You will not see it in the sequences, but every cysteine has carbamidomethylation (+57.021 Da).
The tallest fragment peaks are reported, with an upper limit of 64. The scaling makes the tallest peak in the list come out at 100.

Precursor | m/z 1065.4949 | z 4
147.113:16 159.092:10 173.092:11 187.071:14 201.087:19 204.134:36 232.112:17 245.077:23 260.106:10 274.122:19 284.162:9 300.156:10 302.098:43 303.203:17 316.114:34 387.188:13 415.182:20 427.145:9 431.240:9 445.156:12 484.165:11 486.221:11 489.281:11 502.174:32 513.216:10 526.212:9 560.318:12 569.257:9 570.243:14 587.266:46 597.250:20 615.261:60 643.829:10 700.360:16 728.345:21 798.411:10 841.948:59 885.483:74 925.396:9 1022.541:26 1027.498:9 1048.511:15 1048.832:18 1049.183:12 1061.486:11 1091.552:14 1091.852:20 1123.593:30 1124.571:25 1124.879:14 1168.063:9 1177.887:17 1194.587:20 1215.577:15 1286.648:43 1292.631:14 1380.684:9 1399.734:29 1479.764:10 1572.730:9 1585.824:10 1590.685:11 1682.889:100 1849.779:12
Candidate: AEDEGIICVEGM[Oxidation]AGGAVHIDYNCVPSVIYTHPEVAWVGK [probable]
Modified residues: oxidation on M12
Elemental formula: C187H284N48O60S3
Theoretical neutral mass: 4257.9810 Da
Precursor mass error: -7.1 ppm
Share of listed intensity explained: 76%
Backbone bonds with an ion: 20 of 38
Precursor neutral mass: 4257.950 Da
Order taken from the database: A1-E2, C8-E10, G11-V17, H18-V24, S26-V27, P32-V34
Matched peaks: y1 at 147.113, imm(W) at 159.092, a2 at 173.092, int(EG) at 187.071, b2 at 201.087, y2 at 204.134, int(CV-CO) at 232.112, int(ED) at 245.077, int(CV) at 260.106, int(IC) at 274.122, int(VPS) at 284.162, int(EGI) at 300.156, int(DEG) at 302.098, y3 at 303.203, b3 at 316.114, int(DEGI) at 415.182, b4-H2O at 427.145, b4 at 445.156, b5-H2O at 484.165, y4 at 489.281, b5 at 502.174, y5 at 560.318, a6 at 587.266, b6-H2O at 597.250, b6 at 615.261, y11^2 at 643.829, b7 at 728.345, y15^2 at 841.948, y8 at 885.483, y9 at 1022.541, y29^3 at 1048.511, y10 at 1123.593, y32^3 at 1177.887, y33^3 at 1215.577, y11 at 1286.648, y22^2 at 1292.631, y12 at 1399.734, y14 at 1585.824, y15 at 1682.889

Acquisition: The analysed material came from Rattus norvegicus. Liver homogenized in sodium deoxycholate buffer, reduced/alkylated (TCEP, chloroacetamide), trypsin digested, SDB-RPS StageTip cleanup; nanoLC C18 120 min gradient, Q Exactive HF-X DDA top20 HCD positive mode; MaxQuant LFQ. Sample conditions: strain: Sprague-Dawley; material: liver; treatment: disulfiram; dose: 100 mg/kg body weight; medium: standard diet; time: 12 weeks. The proteins underwent trypsin digestion. Note that fragmentation was by HCD.